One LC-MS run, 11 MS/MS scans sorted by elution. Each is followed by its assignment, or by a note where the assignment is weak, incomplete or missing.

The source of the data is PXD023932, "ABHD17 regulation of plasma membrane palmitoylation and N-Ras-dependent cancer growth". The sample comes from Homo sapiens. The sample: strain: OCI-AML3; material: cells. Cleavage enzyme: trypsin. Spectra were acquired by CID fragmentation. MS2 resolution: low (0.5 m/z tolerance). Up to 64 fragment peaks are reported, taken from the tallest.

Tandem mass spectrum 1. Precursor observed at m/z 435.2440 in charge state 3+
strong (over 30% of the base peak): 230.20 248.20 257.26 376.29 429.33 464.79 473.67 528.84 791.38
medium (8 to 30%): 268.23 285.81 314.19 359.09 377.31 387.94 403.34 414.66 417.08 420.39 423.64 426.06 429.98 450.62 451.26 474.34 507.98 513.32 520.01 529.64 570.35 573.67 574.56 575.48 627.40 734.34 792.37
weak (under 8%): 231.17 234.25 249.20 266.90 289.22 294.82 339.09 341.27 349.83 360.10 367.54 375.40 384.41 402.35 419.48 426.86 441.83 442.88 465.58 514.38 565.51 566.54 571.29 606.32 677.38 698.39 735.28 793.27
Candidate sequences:
1) (tmt)-NFS(fo)AGGHK(tmt) [85%]
Identified fragments:
ion	m/z
y2++	257.26
y3++	285.81
y4++	314.19
y5++	349.83
y1+	376.29
y1+ 13C	377.31
precursor-H2O+++	429.33
b7++	464.79
y2+	513.32
y2+ 13C	514.38
y3+	570.35
y3+ 13C	571.29
b3+	606.32
y4+	627.40
b4+	677.38
y5+	698.39
b5+	734.34
b5+ 13C	735.28
b6+	791.38
b6+ 13C	792.37

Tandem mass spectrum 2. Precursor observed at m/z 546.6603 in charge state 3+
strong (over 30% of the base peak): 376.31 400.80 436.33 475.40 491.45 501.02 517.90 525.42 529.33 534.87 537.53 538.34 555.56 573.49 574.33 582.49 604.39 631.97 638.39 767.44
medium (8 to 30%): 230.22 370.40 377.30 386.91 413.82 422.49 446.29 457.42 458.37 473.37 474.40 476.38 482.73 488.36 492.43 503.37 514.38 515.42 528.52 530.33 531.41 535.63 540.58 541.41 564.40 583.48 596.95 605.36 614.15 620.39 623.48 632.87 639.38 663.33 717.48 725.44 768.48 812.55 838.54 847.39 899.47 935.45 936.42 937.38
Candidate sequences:
1) NGK(tmt)PISSSYVK(tmt) [99%]
Identified fragments:
ion	m/z
b5++	370.40
y1+	376.31
y1+ 13C	377.30
b6++	413.82
b7++ or y2-H2O+	457.42
y2+	475.40
y2+ 13C	476.38
b8++	501.02
b3+	529.33
b3+ 13C	530.33
y8++	555.56
b9-H2O++	573.49
b9++	582.49
y3-H2O+	620.39
b10++	631.97
y3+	638.39
y3+ 13C	639.38
y4+	725.44
y5+	812.55
y6+	899.47

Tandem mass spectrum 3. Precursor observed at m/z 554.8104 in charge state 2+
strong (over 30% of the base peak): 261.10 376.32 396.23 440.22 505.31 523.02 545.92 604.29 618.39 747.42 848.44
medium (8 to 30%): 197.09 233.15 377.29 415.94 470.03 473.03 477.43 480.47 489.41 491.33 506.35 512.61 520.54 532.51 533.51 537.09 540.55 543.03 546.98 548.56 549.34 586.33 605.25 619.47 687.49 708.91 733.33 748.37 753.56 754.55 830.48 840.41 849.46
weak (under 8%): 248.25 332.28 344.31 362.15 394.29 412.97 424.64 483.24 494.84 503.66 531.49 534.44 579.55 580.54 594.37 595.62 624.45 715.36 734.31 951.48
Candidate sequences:
1) M(ox)LTELEK(tmt) [99%]
Identified fragments:
ion	m/z
a2+	233.15
b2+	261.10
b3+	362.15
y1+	376.32
y1+ 13C	377.29
y5++	424.64
b4+	491.33
y2+	505.31
y2+ 13C	506.35
precursor-H2O++	545.92
b5-H2O+	586.33
b5+	604.29
b5+ 13C	605.25
y3+	618.39
y3+ 13C	619.47
b6-H2O+	715.36
b6+	733.33
b6+ 13C	734.31
y4+	747.42
y4+ 13C	748.37
y5-H2O+	830.48
y5+	848.44
y5+ 13C	849.46

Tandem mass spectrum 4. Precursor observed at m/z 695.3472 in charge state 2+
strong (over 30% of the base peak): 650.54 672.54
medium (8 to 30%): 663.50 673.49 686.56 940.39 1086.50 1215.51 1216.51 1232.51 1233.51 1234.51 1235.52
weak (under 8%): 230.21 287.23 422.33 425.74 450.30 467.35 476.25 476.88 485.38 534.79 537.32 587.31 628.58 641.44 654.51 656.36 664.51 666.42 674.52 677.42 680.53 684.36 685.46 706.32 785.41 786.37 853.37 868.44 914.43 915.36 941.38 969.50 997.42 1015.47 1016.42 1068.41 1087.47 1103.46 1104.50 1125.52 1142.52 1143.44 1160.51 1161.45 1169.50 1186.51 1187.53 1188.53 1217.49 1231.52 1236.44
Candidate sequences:
1) (tmt)-GYSFTT(fo)TAER [85%]
Identified fragments:
ion	m/z
b1+	287.23
a2+	422.33
b2+	450.30
y4+	476.25
b3+	537.32
y5-H2O+	587.31
a4+	656.36
b4+	684.36
b4+ 13C	685.46
precursor-H2O++	686.56
y6+	706.32
b5+	785.41
b5+ 13C	786.37
y7+	853.37
b6+	914.43
b6+ 13C	915.36
y8+	940.39
y8+ 13C	941.38
b7-H2O+	997.42
b7+	1015.47
b7+ 13C	1016.42
b8+	1086.50
b8+ 13C	1087.47
y9+	1103.46
y9+ 13C	1104.50
b9+	1215.51
b9+ 13C	1216.51

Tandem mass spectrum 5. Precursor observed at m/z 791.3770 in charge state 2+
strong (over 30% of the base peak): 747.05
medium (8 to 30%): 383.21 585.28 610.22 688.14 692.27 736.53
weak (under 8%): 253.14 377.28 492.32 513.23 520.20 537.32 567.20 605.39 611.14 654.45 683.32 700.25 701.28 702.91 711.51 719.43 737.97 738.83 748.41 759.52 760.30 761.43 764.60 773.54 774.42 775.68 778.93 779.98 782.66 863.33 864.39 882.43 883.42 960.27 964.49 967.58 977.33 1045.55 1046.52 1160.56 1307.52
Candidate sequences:
1) (tmt)-VYINYYDM(ox)NAA [90%]
Identified fragments:
ion	m/z
b2+	492.32
b3+	605.39
y6+	700.25
y6+ 13C	701.28
b4+	719.43
b5+	882.43
b5+ 13C	883.42
b6+	1045.55
b6+ 13C	1046.52
b7+	1160.56

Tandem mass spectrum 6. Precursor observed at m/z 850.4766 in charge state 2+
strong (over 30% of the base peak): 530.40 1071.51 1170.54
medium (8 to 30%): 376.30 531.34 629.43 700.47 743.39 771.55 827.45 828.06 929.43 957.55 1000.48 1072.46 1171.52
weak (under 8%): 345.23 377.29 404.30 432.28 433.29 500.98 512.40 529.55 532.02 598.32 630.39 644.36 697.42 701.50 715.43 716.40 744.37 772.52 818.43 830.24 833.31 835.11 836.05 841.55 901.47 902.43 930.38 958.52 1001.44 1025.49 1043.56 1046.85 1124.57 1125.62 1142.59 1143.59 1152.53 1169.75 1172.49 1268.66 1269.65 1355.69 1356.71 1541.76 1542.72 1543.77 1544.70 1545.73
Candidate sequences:
1) (tmt)-DSPS(fo)VWAAVPGK(tmt) [85%]
Identified fragments:
ion	m/z
b1+	345.23
y1+	376.30
y1+ 13C	377.29
a2+	404.30
b2+	432.28
y2+	433.29
y3+	530.40
y3+ 13C	531.34
y4+	629.43
y4+ 13C	630.39
b4+	644.36
y5+	700.47
y5+ 13C	701.50
a5+	715.43
b5+	743.39
b5+ 13C	744.37
y6+	771.55
y6+ 13C	772.52
precursor-H2O++	841.55
a6+	901.47
b6+	929.43
b6+ 13C	930.38
y7+	957.55
y7+ 13C	958.52
b7+	1000.48
b7+ 13C	1001.44
b8+	1071.51
b8+ 13C	1072.46
a9+	1142.59
b9+	1170.54
b9+ 13C	1171.52
y10+	1268.66
y10+ 13C	1269.65
y11+	1355.69
y11+ 13C	1356.71

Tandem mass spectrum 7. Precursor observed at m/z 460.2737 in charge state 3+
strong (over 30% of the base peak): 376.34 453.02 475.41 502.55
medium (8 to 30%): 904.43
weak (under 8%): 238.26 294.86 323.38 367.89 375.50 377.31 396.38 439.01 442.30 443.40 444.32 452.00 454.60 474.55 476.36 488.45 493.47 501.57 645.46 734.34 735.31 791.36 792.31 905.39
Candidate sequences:
1) DRPFFAGLVK(tmt) [80%]
Identified fragments:
ion	m/z
y2++	238.26
y1+	376.34
y1+ 13C	377.31
b7++	396.38
b8++	453.02
y2+	475.41
y2+ 13C	476.36
b9++	502.55
b6+	734.34
b6+ 13C	735.31
b7+	791.36
b7+ 13C	792.31
b8+	904.43
b8+ 13C	905.39

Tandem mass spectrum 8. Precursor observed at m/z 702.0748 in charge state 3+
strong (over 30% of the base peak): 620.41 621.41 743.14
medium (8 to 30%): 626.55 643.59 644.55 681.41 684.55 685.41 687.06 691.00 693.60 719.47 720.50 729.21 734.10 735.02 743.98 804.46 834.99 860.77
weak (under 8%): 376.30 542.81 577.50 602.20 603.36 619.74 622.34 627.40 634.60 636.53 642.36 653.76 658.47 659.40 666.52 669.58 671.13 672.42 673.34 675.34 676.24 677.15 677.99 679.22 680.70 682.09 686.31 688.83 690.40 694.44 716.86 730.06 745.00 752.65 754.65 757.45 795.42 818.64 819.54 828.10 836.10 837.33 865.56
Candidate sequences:
1) K(tmt)AQDEGLLSDVVPFK(tmt) [45%]
2) (tmt)-KAQDEGLLSDVVPFK(tmt) [20%]
Positional isomers that this scan does not fully resolve.
Identified fragments under the best match:
ion	m/z
y1+	376.30
y3+	620.41
y3+ 13C	621.41
y10-H2O++ or b10++	643.59
b4+	672.42
b11-H2O++	684.55
b11++	693.60
y4+	719.47
b12-H2O++	734.10
b12++	743.14
y5+	818.64
y5+ 13C	819.54

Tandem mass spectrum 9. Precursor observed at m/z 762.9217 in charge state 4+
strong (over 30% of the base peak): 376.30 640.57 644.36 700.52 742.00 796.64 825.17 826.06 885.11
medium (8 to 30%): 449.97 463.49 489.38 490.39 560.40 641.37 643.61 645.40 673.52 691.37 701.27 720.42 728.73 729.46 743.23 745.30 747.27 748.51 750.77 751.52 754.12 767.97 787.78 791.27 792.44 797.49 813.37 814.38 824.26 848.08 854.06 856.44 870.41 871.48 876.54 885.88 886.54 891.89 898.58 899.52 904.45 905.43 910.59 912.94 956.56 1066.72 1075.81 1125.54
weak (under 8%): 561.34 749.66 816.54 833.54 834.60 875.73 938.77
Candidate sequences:
1) (tmt)-GSGGGVPGGSETGGLGGPGTPGGGLPQLALK(tmt) isolated at M+1 [90%]
Identified fragments:
ion	m/z
y1+	376.30
y6++	449.97
y2+	489.38
y2+ 13C	490.39
y3+	560.40
y3+ 13C	561.34
y11++	640.57
b6+	644.36
b6+ 13C	645.40
y4+	673.52
b15++	700.52
b17-H2O++	748.51
y14++	767.97
y15++	796.64
y16++	825.17
b19++	834.60
b20++	885.11
y6+	898.58
y6+ 13C	899.52
y19++	938.77
b25-H2O++	1066.72
b25++	1075.81

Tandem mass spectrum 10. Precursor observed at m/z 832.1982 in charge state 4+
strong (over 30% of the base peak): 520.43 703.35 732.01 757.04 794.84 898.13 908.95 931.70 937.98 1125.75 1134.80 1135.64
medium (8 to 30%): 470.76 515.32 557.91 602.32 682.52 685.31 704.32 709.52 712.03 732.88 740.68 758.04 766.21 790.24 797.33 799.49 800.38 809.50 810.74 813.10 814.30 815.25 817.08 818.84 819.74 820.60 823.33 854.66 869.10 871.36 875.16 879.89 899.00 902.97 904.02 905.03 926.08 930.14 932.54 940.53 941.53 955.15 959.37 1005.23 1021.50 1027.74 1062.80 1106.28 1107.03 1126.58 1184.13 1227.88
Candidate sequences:
1) (tmt)-EGSLSPASVGSDTLSDLGISSLQDGLALHIR isolated at M+1 [99%]
Identified fragments:
ion	m/z
y4-H2O+	520.43
b5-H2O+	685.31
b5+	703.35
b5+ 13C	704.32
y13++	712.03
y22+++	757.04
y15++	797.33
b15++	809.50
y16++	854.66
b7+	871.36
y17++	898.13
b8-H2O+	940.53
b8-H2O+ 13C	941.53
y19++	1005.23
y20++	1062.80
y21++	1106.28
y22++	1134.80
y23++	1184.13
y24++	1227.88

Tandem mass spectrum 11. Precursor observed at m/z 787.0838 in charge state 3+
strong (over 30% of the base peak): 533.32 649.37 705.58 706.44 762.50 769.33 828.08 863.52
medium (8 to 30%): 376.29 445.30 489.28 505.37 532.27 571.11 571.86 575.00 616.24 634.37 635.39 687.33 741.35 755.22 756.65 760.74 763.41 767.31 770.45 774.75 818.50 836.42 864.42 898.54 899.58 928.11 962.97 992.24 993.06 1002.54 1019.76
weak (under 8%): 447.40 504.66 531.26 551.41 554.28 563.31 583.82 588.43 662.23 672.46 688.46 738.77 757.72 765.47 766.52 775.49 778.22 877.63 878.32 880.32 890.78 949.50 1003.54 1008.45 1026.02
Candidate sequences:
1) (tmt)-SSFLTDGASAMLIMAEEK(tmt) [99%]
Identified fragments:
ion	m/z
y1+	376.29
y2+	505.37
b3-H2O+	533.32
b3+	551.41
b10-H2O++	575.00
b10++	583.82
y3+	634.37
y3+ 13C	635.39
b11++	649.37
y4+ or b12++	705.58
b13++	762.50
b5+	765.47
b14++	828.08
y5+	836.42
b15++	863.52
b16++	928.11
y6+	949.50
b8+	1008.45